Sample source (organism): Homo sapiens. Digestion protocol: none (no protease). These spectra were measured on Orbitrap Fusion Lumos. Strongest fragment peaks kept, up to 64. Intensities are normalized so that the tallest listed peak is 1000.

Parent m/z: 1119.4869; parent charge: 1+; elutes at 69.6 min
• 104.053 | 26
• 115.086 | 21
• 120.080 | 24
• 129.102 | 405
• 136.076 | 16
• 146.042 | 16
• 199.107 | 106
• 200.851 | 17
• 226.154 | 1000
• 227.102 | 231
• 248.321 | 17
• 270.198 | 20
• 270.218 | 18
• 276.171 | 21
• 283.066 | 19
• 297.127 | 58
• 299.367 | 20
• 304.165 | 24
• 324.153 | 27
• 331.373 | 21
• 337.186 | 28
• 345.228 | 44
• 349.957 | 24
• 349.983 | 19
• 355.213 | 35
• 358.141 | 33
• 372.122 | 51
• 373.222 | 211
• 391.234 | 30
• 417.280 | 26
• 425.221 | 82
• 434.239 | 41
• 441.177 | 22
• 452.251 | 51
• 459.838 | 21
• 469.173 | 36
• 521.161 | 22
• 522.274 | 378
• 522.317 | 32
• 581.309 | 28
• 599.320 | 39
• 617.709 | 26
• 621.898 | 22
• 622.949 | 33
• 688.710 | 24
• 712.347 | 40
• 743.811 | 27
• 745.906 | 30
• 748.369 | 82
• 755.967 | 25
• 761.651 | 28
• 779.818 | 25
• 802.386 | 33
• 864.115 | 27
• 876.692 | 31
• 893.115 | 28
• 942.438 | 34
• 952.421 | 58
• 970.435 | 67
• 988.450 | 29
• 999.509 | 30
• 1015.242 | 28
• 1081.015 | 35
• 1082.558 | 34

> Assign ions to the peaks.
297.127 is y2 | 425.221 is y3 | 522.274 is y4 | 748.369 is y6 | 372.122 is b3 | 469.173 is b4 | 970.435 is b8 | 952.421 is b8-H2O | 441.177 is a4 | 942.438 is a8 | 324.153 is internal PEP | 358.141 is internal EMP | 373.222 is internal PKF | 452.251 is internal PEPK | 599.320 is internal PEPKF | 104.053 is imm M | 120.080 is imm F

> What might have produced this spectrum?
[-17.0265]-QEMPEPKFM
Reliability: 0.99